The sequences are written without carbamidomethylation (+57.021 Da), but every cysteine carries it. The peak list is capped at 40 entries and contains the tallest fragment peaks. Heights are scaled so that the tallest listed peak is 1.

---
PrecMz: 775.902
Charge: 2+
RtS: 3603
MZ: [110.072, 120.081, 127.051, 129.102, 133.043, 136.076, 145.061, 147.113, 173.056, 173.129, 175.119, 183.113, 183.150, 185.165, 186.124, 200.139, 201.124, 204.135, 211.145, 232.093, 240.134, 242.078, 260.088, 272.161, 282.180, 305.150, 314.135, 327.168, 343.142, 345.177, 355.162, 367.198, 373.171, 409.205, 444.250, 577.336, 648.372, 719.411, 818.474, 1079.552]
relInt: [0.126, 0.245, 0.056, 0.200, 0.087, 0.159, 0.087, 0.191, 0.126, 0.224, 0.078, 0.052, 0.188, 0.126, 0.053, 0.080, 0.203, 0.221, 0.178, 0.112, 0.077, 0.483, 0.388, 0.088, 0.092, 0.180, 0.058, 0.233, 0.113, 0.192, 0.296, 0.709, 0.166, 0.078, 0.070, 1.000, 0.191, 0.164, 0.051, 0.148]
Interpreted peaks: {"y1-H2O+": 129.102, "immonium C(cam)": 133.043, "immonium Y": 136.076, "a2+": 145.061, "y1+": 147.113, "b2+": 173.056, "int(SL-CO)": 173.129, "int(SL-H2O)": 183.113, "int(PI-CO)": 183.150, "y2-H2O+": 186.124, "int(SL)": 201.124, "y2+": 204.135, "int(PI)": 211.145, "a3+": 232.093, "int(AAP)": 240.134, "b3-H2O+": 242.078, "b3+": 260.088, "int(TVA)": 272.161, "int(API)": 282.180, "a4+": 345.177, "b4-H2O+": 355.162, "y3+": 367.198, "b4+": 373.171, "y5+": 577.336, "y6+": 648.372, "y7+": 719.411, "y8+": 818.474, "y10+": 1079.552}
Best candidate: N[Deamidated]GSLVCTVAAPIYGK
P(correct): 98%
Intensity explained: 81%
Bonds covered: 11 of 14
Protein: Methyl-accepting chemotaxis protein (HMPREF9195_00141, A0AA87NTB4)
Residues: 153-167
Stretches of unproven order: N1-G2, C6-T7, P11-I12

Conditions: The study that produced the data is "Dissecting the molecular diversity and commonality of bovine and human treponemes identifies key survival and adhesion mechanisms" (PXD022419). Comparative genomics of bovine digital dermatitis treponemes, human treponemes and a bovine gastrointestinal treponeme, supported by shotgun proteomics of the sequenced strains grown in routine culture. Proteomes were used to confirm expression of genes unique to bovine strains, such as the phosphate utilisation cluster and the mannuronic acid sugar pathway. Conditions of this sample: material: cell pellet. Protein cleavage by trypsin. The instrument in this experiment was Q Exactive.